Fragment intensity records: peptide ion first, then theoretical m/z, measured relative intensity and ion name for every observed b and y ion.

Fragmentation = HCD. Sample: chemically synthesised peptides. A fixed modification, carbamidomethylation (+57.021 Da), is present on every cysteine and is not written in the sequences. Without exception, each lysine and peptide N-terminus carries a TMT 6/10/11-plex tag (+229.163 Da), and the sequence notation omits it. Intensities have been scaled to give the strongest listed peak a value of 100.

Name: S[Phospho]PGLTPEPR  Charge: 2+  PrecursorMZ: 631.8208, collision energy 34
175.119 9 y1+
272.172 100 y2+
397.169 44 b1+
498.267 12 y4+
551.243 2 b3+
599.315 8 y5+
664.327 7 b4+
712.399 2 y6+
765.375 2 b5+
769.420 2 y7+
866.473 42 y8+
991.470 10 b7+

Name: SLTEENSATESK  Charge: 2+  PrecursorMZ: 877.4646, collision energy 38
317.202 100 b1+
376.276 50 y1+
430.286 64 b2+
463.308 99 y2+
531.334 52 b3+
592.350 34 y3+
660.377 56 b4+
693.398 49 y4+
764.435 28 y5+
789.419 46 b5+
851.467 33 y6+
903.462 35 b6+
965.510 31 y7+
990.494 28 b7+
1061.531 20 b8+
1094.553 22 y8+
1162.579 15 b9+
1223.595 16 y9+
1291.621 16 b10+
1324.643 22 y10+
1378.654 6 b11+
1437.727 8 y11+

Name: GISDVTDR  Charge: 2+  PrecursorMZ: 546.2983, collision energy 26
175.119 90 y1+
290.146 2 y2+
391.194 2 y3+
400.276 7 b2+
487.308 2 b3+
490.262 97 y4+
602.335 100 b4+
692.321 6 y6+
701.403 15 b5+
802.451 9 b6+
917.478 59 b7+

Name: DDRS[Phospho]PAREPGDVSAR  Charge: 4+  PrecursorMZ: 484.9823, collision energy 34
175.119 20 y1+
246.156 2 y2+
308.666 19 b3++
333.188 15 y3+
345.197 31 b1+
351.182 4 y7++
369.843 2 b7+++
392.165 36 b4++
412.857 4 b8+++
432.257 27 y4+
460.224 17 b2+
493.235 5 y13+++
493.754 2 y9++
502.558 10 b11+++
529.273 4 y10++
531.577 14 y14+++
547.283 6 y5+
577.799 100 y11++
604.305 8 y6+
695.819 5 b10++
701.358 14 y7+
830.400 2 y8+

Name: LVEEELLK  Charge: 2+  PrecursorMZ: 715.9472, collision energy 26
343.254 100 b1+
376.276 91 y1+
442.323 79 b2+
489.360 49 y2+
571.365 53 b3+
602.444 49 y3+
700.408 46 b4+
731.486 48 y4+
829.450 55 b5+
860.529 48 y5+
942.535 54 b6+
989.572 73 y6+
1055.619 54 b7+
1088.640 86 y7+

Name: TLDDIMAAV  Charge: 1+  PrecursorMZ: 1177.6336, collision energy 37
331.218 17 b1+
444.302 7 b2+
559.329 23 b3+
674.356 100 b4+
787.440 20 b5+
918.480 15 b6+
989.518 6 b7+
1060.555 1 b8+

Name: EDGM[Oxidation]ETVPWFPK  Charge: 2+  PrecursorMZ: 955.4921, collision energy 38
359.213 9 b1+
376.276 15 y1+
473.328 100 y2+
474.240 22 b2+
531.261 4 b3+
620.397 15 y3+
678.297 1 b4+
806.476 2 y4+
807.339 2 b5+
903.529 18 y5+
908.387 5 b6+
1002.597 2 y6+
1007.455 4 b7+

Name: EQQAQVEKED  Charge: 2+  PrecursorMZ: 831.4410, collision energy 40
359.213 86 b1+
487.271 57 b2+
615.330 74 b3+
620.345 46 y3+
686.367 50 b4+
700.401 10 b8++
749.388 48 y4+
764.922 10 b9++
814.426 100 b5+
848.456 34 y5+
913.494 44 b6+
976.515 11 y6+
1042.537 37 b7+
1047.552 27 y7+
1175.611 10 y8+
1303.669 9 y9+

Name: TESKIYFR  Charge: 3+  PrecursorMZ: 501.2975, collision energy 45
175.119 100 y1+
322.187 10 y2+
331.218 11 b1+
452.779 63 b4++
460.260 18 b2+
478.300 2 y5++
485.251 12 y3+
509.321 16 b5++
521.816 5 y6++
547.292 12 b3+
586.337 3 y7++
590.853 3 b6++
598.335 9 y4+
664.387 3 b7++
904.550 1 b4+
1042.625 1 y6+

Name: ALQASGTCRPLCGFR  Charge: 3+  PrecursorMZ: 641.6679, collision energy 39
175.119 100 y1+
301.207 56 b1+
322.187 5 y2+
375.192 10 y6++
379.209 20 y3+
414.291 46 b2+
453.242 5 y7++
533.258 5 y8++
539.240 22 y4+
542.350 63 b3+
587.814 22 b9++
612.292 5 y10++
613.387 37 b4+
636.340 17 b10++
652.324 12 y5+
655.808 7 y11++
691.327 10 y12++
692.882 10 b11++
700.419 17 b5+
749.376 95 y6+
755.356 12 y13++
757.441 17 b6+
772.897 7 b12++
801.408 17 b13++
811.898 22 y14++
858.488 10 b7+
874.942 17 b14++
1018.519 5 b8+

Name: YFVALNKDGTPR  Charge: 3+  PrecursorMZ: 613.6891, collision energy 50
175.119 56 y1+
272.172 41 y2+
373.219 3 y3+
393.234 100 b1+
430.241 75 y4+
540.302 95 b2+
545.268 7 y5+
639.370 54 b3+
705.413 1 b8++
710.407 38 b4+
823.492 6 b5+
937.534 4 b6+
1016.569 2 y7+
1129.653 2 y8+
1200.690 3 y9+

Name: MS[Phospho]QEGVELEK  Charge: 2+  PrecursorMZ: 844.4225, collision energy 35
361.211 67 b1+
376.276 100 y1+
505.318 37 y2+
528.209 8 b2+
618.402 49 y3+
747.445 40 y4+
785.310 11 b4+
842.332 4 b5+
846.513 11 y5+
903.535 44 y6+
941.400 4 b6+
1032.578 19 y7+
1070.443 5 b7+
1160.636 14 y8+